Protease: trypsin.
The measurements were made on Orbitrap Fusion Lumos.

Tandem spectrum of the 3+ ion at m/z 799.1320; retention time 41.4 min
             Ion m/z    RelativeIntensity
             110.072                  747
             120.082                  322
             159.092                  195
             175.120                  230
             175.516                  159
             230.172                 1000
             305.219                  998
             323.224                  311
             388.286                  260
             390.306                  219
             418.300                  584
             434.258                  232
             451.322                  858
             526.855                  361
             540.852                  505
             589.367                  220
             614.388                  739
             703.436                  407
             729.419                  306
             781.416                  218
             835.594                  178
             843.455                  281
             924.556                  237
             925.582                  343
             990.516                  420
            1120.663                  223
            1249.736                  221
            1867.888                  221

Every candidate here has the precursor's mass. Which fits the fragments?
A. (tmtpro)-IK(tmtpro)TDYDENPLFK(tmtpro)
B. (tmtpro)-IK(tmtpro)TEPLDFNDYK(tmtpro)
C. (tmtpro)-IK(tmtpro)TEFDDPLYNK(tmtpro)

Select B ((tmtpro)-IK(tmtpro)TEPLDFNDYK(tmtpro)).

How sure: confident
Assignments: 451.322: y1 +K(tmtpro); 614.388: y2 +Y; 729.419: y3 +D; 843.455: y4 +N; 990.516: y5 +F; 418.300: b1 +(tmtpro)-I; 540.852: b4²⁺ +K(tmtpro)TE; 703.436: b7²⁺ +PLD; 390.306: a1; 120.082: immonium F